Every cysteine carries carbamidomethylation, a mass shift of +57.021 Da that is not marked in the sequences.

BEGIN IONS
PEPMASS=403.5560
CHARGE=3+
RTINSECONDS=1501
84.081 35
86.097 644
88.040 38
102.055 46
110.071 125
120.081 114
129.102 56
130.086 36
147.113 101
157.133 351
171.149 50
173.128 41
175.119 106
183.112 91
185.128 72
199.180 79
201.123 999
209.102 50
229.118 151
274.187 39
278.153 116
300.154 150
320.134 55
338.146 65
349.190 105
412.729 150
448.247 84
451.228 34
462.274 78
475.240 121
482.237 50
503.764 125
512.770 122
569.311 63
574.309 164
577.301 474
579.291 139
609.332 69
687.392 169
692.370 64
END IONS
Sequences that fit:
#1 ALEAHLVHYR 0.99
Theoretical neutral mass: 1207.6462 Da
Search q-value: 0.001
Residues the ladder does not order: H8-Y9
Ions assigned:
imm L/I 86.097
imm E 102.055
imm H 110.071
a2 157.133
y1 175.119
b2 185.128
int(AH) 209.102
int(EAH-H2O) 320.134
int(EAH) 338.146
y6++ 412.729
y7++ 448.247
int(LEAH) 451.228
y3 475.240
y8-H2O++ 503.764
y8++ 512.770
y9++ 569.311
y4 574.309
y5 687.392

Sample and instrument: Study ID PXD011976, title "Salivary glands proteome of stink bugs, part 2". Sample source (organism): Nezara viridula. Digestion protease: trypsin. Data were collected on Q Exactive Plus.